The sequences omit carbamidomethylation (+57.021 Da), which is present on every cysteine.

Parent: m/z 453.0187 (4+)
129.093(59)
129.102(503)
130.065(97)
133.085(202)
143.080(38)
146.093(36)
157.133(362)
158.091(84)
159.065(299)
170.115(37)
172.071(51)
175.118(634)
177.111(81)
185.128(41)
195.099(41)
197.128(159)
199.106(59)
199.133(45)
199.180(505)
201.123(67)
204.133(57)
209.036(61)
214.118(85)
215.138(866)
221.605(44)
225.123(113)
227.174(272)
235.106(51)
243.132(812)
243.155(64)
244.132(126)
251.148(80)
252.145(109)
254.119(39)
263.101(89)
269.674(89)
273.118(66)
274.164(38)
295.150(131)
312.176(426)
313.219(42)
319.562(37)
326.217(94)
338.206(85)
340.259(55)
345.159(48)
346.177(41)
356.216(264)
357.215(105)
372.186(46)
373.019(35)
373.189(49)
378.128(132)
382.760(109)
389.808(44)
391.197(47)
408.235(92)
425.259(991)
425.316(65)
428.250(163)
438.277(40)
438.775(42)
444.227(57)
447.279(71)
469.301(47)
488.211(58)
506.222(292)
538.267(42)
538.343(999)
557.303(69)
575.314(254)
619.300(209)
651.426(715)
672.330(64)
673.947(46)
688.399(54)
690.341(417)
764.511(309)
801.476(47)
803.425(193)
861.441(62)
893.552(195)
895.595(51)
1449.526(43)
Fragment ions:
175.118 → y1 +R
312.176 → y2 +H
425.259 → y3 +I
538.343 → y4 +I
269.674 → y4^2+
651.426 → y5 +L
326.217 → y5^2+
764.511 → y6 +L
382.760 → y6^2+
893.552 → y7 +E
447.279 → y7^2+
185.128 → b2 +AL
313.219 → b3 +K
428.250 → b4 +D
575.314 → b5 +F
690.341 → b6 +D
803.425 → b7 +I
158.091 → y1-17
295.150 → y2-17
408.235 → y3-17
438.277 → y7-18^2+
557.303 → b5-18
672.330 → b6-18
157.133 → a2
199.180 → internal IL-28
215.138 → internal LE-28
225.123 → internal LE-18
227.174 → internal IL
235.106 → internal DF-28
243.132 → internal LE
251.148 → internal IH
263.101 → internal DF
338.206 → internal ILE-18
340.259 → internal LLI
356.216 → internal ILE
378.128 → internal DFD
391.197 → internal KDF
469.301 → internal ILEL
506.222 → internal KDFD
438.775 → y7-18^2+ isotope
First choice: ALKDFDILELLIIHR
How sure: confident
Modifications: none
Formula: C85H141N21O22
Precursor mass error: -5.7 ppm
Measured neutral mass: 1808.046 Da

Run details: Source organism: Nitrospira moscoviensis. Recorded for this sample: run type: fraction series; strain: M-1; genome: NZ_CP011801.1; material: cells; medium: NOB mineral salts medium with nitrite; setting: membrane bioreactor, steady state; extract: soluble protein fraction, high pH reversed-phase fractionated; fraction: high pH fraction 8. Proteolysis: trypsin. Which instrument? Q Exactive.